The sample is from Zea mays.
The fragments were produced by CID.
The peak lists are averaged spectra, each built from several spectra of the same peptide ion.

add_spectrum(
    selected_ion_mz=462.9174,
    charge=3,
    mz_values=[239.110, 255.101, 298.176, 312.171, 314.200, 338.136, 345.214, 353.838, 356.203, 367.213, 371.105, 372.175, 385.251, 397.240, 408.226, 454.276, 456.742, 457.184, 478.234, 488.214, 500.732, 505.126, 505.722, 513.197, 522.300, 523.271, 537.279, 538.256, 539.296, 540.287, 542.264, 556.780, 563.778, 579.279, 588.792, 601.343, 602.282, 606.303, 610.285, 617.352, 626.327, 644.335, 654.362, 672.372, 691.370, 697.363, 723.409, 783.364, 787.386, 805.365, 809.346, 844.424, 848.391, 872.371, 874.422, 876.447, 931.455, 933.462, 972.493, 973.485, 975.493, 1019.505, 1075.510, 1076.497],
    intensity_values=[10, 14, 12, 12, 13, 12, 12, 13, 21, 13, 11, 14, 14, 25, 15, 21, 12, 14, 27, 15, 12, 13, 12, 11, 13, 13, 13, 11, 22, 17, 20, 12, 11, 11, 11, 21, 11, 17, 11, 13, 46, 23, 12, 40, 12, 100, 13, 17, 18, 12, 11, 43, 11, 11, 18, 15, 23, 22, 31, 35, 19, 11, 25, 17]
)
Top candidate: VLVGSGSDAFVHAK
Probability: 99%
Other possibilities: nothing close
Mods: none | Matched intensity: 21% | Residues whose order the peaks leave open: L2-V3, G4-S5, S7-D8, V11-K14
Labelled peaks:
- y(6)+, 672.372
- y(11)+, 1075.510
- y(9)+, 931.455
- y(13)++, 644.335
- b(10)+, 933.462
- y(4)+, 454.276
- y(5)+, 601.343
- y(8)+, 874.422
- y(11)+ isotope, 1076.497
- y(10)-H2O++, 500.732
- y(12)-NH3++, 579.279
- y(11)++, 538.256